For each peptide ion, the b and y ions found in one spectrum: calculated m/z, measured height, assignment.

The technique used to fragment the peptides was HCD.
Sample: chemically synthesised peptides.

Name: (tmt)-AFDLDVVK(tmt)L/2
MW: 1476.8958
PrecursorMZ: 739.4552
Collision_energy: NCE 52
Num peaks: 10
301.21 100 b1
448.28 24 b2
489.36 18 y2
563.30 96 b3
588.43 6 y3
676.39 10 b4
687.50 2 y4
791.41 70 b5
802.52 1 y5
890.48 4 b6

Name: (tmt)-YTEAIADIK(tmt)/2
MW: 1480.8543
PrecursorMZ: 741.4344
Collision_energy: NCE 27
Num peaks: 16
376.28 23 y1
393.23 24 b1
489.36 100 y2
494.28 9 b2
604.39 8 y3
623.32 20 b3
675.42 25 y4
694.36 20 b4
788.51 11 y5
807.45 22 b5
859.55 14 y6
878.48 8 b6
988.59 6 y7
993.51 57 b7
1089.64 16 y8
1106.59 6 b8

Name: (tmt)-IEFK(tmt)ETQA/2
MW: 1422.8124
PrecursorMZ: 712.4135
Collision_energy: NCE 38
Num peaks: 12
218.11 6 y2
343.25 92 b1
472.30 93 b2
488.82 40 b4^2
553.34 100 b5^2
603.86 69 b6^2
619.37 39 b3
667.89 84 b7^2
805.46 30 y5
952.53 50 y6
976.62 4 b4
1081.57 67 y7

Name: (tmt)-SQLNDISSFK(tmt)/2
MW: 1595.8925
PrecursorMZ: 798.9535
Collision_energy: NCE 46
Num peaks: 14
317.20 99 b1
376.28 39 y1
445.26 100 b2
523.34 18 y2
558.34 22 b3
610.38 14 y3
672.39 22 b4
697.41 18 y4
787.41 92 b5
810.49 8 y5
900.50 5 b6
925.52 3 y6
987.53 3 b7
1039.56 2 y7

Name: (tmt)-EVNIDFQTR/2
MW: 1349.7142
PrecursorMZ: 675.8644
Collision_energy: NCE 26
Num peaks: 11
175.12 17 y1
359.21 25 b1
458.28 8 b2
551.29 100 y4
572.32 17 b3
685.41 8 b4
800.44 100 b5
893.45 8 y7
947.50 8 b6
992.52 17 y8
1075.56 8 b7

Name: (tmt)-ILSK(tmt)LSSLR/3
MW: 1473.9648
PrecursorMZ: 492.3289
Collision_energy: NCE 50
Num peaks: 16
175.12 100 y1
288.20 10 y2
343.25 55 b1
375.24 8 y3
450.82 38 b4^2
456.34 28 b2
462.27 14 y4
507.36 10 b5^2
510.32 3 y7^2
543.37 21 b3
550.88 5 b6^2
566.87 3 y8^2
575.35 11 y5
932.61 1 y6
1019.64 4 y7
1132.73 4 y8

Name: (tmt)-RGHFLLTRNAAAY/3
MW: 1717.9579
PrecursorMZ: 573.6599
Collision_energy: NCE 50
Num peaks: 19
182.08 100 y1
193.64 20 b1^2
222.15 9 b2^2
253.12 15 y2
290.68 39 b3^2
364.21 61 b4^2
386.27 25 b1
420.76 92 b5^2
443.29 22 b2
477.30 45 b6^2
527.82 11 b7^2
580.35 25 b3
665.34 5 y6
727.42 13 b4
766.38 10 y7
840.50 10 b5
879.47 7 y8
992.55 6 y9
1054.64 4 b7

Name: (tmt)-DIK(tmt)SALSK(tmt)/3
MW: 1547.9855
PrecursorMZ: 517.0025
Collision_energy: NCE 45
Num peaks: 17
345.20 100 b1
376.28 42 y1
408.27 10 b3^2
451.79 24 b4^2
458.28 31 b2
463.31 55 y2
487.31 33 b5^2
543.85 13 b6^2
546.36 11 y6^2
576.39 30 y3
587.37 7 b7^2
602.91 28 y7^2
647.43 24 y4
734.46 45 y5
902.57 10 b4
973.61 6 b5
1086.69 2 b6

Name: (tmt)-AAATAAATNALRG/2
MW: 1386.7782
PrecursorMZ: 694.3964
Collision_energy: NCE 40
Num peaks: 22
232.14 15 y2
301.21 100 b1
345.22 11 y3
372.24 78 b2
416.26 17 y4
443.28 52 b3
530.30 11 y5
544.33 46 b4
615.37 71 b5
631.35 9 y6
656.88 8 b12^2
686.40 73 b6
702.39 13 y7
757.44 41 b7
773.43 19 y8
844.46 21 y9
858.49 14 b8
945.51 22 y10
972.53 13 b9
1016.55 26 y11
1043.57 12 b10
1087.59 35 y12

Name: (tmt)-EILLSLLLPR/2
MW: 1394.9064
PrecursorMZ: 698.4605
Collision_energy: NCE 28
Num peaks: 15
175.12 1 y1
272.17 1 y2
359.21 1 b1
385.26 1 y3
472.30 1 b2
585.38 1 b3
611.42 1 y5
698.46 100 y6
785.50 1 b5
811.54 1 y7
898.58 1 b6
924.62 1 y8
1011.67 1 b7
1037.71 1 y9
1124.75 1 b8

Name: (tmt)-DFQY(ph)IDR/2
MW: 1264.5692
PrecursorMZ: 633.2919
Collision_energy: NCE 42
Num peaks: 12
175.12 100 y1
290.15 12 y2
345.20 44 b1
403.23 6 y3
492.27 23 b2
620.32 63 b3
646.26 5 y4
774.32 3 y5
863.35 16 b4
921.39 21 y6
976.44 2 b5
1091.46 9 b6

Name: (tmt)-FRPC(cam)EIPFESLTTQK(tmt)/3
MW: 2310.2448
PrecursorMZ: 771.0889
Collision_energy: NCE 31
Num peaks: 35
252.67 4 y2^2
267.17 1 b2^2
303.19 7 y3^2
353.72 4 y4^2
376.28 48 y1
460.24 30 b5^2
504.33 51 y2
516.78 32 b6^2
533.34 4 b2
565.30 21 b7^2
605.38 74 y3
638.84 21 b8^2
640.36 16 y9^2
696.90 1 y10^2
703.36 63 b9^2
706.43 100 y4
746.88 72 b10^2
761.42 3 y11^2
790.42 7 b4
803.42 38 b11^2
819.51 22 y5
853.94 30 b12^2
904.47 9 b13^2
906.55 35 y6
919.47 16 b5
968.50 7 b14^2
1032.55 36 b6
1035.59 17 y7
1182.66 8 y8
1276.67 6 b8
1279.71 18 y9
1392.79 2 y10
1405.71 8 b9
1492.75 7 b10
1605.83 4 b11

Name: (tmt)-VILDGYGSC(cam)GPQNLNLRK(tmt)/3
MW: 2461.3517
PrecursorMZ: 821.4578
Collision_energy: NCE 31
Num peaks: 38
266.69 1 y2^2
323.23 2 y3^2
329.24 41 b1
376.28 14 y1
380.26 1 y4^2
436.80 2 y5^2
442.32 29 b2
493.82 3 y6^2
532.38 2 y2
555.41 14 b3
606.37 7 y8^2
634.89 12 y9^2
645.46 1 y3
670.43 59 b4
714.90 8 y10^2
727.46 9 b5
758.42 7 y11^2
759.50 3 y4
786.93 17 y12^2
868.46 8 y13^2
872.59 3 y5
890.52 10 b6
896.97 100 y14^2
947.54 6 b7
954.48 27 y15^2
986.63 4 y6
1011.03 34 y16^2
1034.57 7 b8
1044.05 5 b17^2
1067.57 44 y17^2
1114.69 2 y7
1194.60 6 b9
1211.74 4 y8
1251.62 8 b10
1268.76 5 y9
1428.79 2 y10
1515.83 1 y11
1590.78 1 b13